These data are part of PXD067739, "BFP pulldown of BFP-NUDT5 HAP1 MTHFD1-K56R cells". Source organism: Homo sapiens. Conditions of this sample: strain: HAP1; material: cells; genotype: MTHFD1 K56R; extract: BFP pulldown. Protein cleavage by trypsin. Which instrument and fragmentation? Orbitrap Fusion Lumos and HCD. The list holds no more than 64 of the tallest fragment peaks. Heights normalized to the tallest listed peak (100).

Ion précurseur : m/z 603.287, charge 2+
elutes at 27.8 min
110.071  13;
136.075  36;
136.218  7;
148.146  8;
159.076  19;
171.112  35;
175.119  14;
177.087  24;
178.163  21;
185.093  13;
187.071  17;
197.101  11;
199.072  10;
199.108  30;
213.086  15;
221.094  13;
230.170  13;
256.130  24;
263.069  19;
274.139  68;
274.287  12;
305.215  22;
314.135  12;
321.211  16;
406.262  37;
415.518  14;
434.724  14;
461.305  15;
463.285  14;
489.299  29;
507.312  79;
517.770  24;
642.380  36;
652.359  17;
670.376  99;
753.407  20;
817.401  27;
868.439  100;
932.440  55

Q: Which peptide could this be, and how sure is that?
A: (tmtpro)-TTYM(ox)DPTG
Conf.: high

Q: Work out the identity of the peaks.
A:
- Y immonium, 136.075
- y(2)-H2O, 159.076
- int(PT-CO), 171.112
- y(2), 177.087
- int(DP-CO), 185.093
- int(PT), 199.108
- int(DP), 213.086
- y(3)-H2O, 256.130
- int(M(ox)D), 263.069
- y(3), 274.139
- tag ion, 305.215
- int(DPT), 314.135
- b(1), 406.262
- b(2)-H2O, 489.299
- b(2), 507.312
- a(3), 642.380
- b(3)-H2O, 652.359
- b(3), 670.376
- b(4)-CH4SO, 753.407
- b(4), 817.401
- b(5)-CH4SO, 868.439
- b(5), 932.440

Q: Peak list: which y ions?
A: y2 and y3.

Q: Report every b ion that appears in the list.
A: b1, b2, b3, b4 and b5.